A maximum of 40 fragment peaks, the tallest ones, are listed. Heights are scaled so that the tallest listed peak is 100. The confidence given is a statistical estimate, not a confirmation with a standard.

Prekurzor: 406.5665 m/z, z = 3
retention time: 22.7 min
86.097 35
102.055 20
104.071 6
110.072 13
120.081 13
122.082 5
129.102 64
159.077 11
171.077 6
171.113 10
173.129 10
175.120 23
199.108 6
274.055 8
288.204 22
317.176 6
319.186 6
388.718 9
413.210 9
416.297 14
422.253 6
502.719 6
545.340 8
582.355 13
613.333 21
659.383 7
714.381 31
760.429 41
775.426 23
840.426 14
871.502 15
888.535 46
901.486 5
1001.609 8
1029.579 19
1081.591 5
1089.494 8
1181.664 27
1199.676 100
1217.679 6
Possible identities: {"ESIKTNEKLR": "99%"}
Mass error: +0.1 ppm; Explained intensity: 35%; Bond coverage: 8 of 9; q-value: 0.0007; Protein match: CDK5 regulatory subunit-associated protein 2 (CDK5RAP2, Q96SN8); Residues: 1411-1420; Residues the ladder does not order: E1-S2
Peak labels:
86.097 35 (L/I immonium)
102.055 20 (a1)
104.071 6 (?)
110.072 13 (?)
120.081 13 (?)
122.082 5 (?)
129.102 64 (?)
159.077 11 (?)
171.077 6 (?)
171.113 10 (?)
173.129 10 (?)
175.120 23 (y1)
199.108 6 (?)
274.055 8 (?)
288.204 22 (y2)
317.176 6 (?)
319.186 6 (?)
388.718 9 (?)
413.210 9 (?)
416.297 14 (y3)
422.253 6 (?)
502.719 6 (?)
545.340 8 (y4)
582.355 13 (?)
613.333 21 (?)
659.383 7 (y5)
714.381 31 (?)
760.429 41 (y6)
775.426 23 (?)
840.426 14 (?)
871.502 15 (y7-NH3)
888.535 46 (y7)
901.486 5 (?)
1001.609 8 (y8)
1029.579 19 (?)
1081.591 5 (?)
1089.494 8 (?)
1181.664 27 (?)
1199.676 100 (?)
1217.679 6 (parent)

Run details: The biological source of the sample is Homo sapiens. Sample conditions: extract: MHC class I immunoprecipitated peptides. No enzymatic digestion preceded the measurement of these peptides. Spectrometer: orbitrap.